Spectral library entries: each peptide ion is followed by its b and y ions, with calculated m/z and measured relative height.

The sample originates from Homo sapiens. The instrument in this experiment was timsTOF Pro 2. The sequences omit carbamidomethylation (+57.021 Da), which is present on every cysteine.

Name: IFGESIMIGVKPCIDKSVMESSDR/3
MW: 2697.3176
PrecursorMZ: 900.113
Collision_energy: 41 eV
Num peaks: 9
647.340 66 b6
875.927 39 y15^2+
891.464 83 b8
910.393 80 y8
1026.500 47 y18^2+
1153.515 19 y10
1191.079 100 y21^2+
1219.590 17 y22^2+
1651.778 44 y14

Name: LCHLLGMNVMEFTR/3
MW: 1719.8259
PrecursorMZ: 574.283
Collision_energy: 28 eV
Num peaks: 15
274.122 14 b2
411.181 73 b3
413.209 79 b7^2+
423.235 86 y3
470.231 45 b8^2+
524.265 100 b4
552.278 88 y4
637.349 64 b5
683.318 97 y5
694.370 14 b6
782.387 64 y6
825.411 64 b7
896.429 15 y7
939.454 73 b8
1084.491 18 y9

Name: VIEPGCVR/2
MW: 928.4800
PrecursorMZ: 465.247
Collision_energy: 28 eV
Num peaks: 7
274.187 9 y2
434.218 43 y3
439.255 26 b4
491.239 22 y4
588.292 100 y5
717.335 35 y6
830.419 10 y7

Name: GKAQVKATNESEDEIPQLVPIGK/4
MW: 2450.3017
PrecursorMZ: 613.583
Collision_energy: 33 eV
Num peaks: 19
257.161 23 b3
385.219 12 b4
414.271 97 y4
426.271 25 y8^2+
484.288 22 b5
513.340 59 y5
514.280 100 b10^2+
557.796 55 b11^2+
626.424 9 y6
679.831 44 b13^2+
683.420 22 b7
744.352 30 b14^2+
754.482 21 y7
784.468 20 b8
800.894 41 b15^2+
851.535 9 y8
1027.553 29 b10
1114.585 37 b11
1243.628 10 b12

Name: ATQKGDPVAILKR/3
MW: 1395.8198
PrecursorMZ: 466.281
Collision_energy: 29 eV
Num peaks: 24
300.713 20 y5^2+
301.151 9 b3
303.214 18 y2
398.774 4 y7^2+
399.211 4 b8^2+
416.298 47 y3
429.246 15 b4
456.287 4 y8^2+
486.267 10 b5
529.382 44 y4
548.846 13 y10^2+
600.419 100 y5
601.294 13 b6
611.861 11 b12^2+
663.399 17 y12^2+
698.347 19 b7
699.488 8 y6
796.540 24 y7
797.415 4 b8
868.452 12 b9
911.567 16 y8
968.589 7 y9
981.536 7 b10
1096.684 4 y10